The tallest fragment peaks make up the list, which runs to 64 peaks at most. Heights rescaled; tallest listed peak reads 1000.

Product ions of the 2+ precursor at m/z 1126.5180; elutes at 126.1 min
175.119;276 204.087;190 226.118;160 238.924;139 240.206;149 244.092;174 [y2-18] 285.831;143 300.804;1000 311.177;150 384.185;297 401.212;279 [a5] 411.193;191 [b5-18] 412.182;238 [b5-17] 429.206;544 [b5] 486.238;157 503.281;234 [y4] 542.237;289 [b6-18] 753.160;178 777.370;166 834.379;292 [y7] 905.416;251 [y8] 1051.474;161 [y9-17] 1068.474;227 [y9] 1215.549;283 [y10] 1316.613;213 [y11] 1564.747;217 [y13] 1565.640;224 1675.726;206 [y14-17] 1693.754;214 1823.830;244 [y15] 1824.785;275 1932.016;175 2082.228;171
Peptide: AGSNVMQTFTFYASEDKLEN - probable
Theoretical neutral mass: 2251.0103 Da
Precursor error: +4.9 ppm
Explained intensity: 50%
Precursor neutral mass: 2251.021 Da

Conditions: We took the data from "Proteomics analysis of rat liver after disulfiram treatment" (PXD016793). The biological source of the sample is Rattus norvegicus. Sample details: strain: Sprague-Dawley; material: liver; treatment: disulfiram; dose: 100 mg/kg body weight; medium: standard diet; time: 12 weeks. The digest was prepared with trypsin. Instrument and fragmentation method: Q Exactive, HCD.